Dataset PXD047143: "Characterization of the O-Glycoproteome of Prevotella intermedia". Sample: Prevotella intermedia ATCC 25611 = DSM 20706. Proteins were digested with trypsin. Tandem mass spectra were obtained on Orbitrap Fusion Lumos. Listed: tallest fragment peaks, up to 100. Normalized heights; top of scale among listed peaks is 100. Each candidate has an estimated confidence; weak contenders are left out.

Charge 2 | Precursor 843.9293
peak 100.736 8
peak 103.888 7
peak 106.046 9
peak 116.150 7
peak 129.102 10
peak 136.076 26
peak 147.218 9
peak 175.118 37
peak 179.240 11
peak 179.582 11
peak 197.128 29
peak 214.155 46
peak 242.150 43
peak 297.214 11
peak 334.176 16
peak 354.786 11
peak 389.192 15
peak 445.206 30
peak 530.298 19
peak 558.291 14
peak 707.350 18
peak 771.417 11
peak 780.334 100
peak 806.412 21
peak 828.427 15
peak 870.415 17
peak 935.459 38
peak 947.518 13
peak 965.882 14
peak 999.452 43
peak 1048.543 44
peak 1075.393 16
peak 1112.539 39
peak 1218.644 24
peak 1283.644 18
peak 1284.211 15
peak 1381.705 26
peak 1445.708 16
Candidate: QLYGIIEYEGAM(ox)KR - fairly high, 90%
Explained intensity: 58%
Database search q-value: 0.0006
Ions assigned: Y immonium at 136.076; y1 at 175.118; a2 at 214.155; b2 at 242.150; LYG internal at 334.176; b4-NH3 at 445.206; b5-NH3 at 558.291; y6 at 707.350; y7-CH4SO at 806.412; y7 at 870.415; y8-CH4SO at 935.459; y8 at 999.452; y9-CH4SO at 1048.543; y9 at 1112.539; y11-CH4SO at 1218.644; y12-CH4SO at 1381.705; y12 at 1445.708